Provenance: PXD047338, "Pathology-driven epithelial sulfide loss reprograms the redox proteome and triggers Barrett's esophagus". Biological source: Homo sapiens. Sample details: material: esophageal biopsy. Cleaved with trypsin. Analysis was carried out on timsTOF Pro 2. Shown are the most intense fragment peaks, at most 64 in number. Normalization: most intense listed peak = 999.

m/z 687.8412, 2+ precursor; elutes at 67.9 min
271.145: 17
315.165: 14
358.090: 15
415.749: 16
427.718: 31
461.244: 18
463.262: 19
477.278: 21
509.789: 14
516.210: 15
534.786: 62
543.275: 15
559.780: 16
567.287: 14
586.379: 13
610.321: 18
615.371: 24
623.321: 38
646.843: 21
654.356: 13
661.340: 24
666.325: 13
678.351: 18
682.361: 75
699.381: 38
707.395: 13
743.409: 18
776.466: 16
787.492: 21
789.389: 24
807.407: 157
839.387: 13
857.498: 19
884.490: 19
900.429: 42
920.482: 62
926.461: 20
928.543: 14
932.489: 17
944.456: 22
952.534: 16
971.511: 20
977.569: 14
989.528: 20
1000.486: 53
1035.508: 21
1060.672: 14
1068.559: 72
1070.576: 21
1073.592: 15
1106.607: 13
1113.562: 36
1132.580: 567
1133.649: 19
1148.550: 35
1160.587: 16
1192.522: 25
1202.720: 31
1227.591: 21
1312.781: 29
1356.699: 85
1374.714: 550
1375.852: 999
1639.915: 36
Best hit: ELPDLEDLM[+15.9949]KR, probability 90%
Modifications: oxidation on M9 | Intensity explained: 26% | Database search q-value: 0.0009 | Precursor neutral mass: 1373.668 Da
Fragment annotation: y(5) 678.351, y(6) 807.407, y(7) 920.482, y(8) 1035.508, y(9) 1132.580, y(10)++ 623.321, y(5)-NH3 661.340, y(6)-H2O 789.389, y(8)-CH4SO 971.511, y(9)-CH4SO 1068.559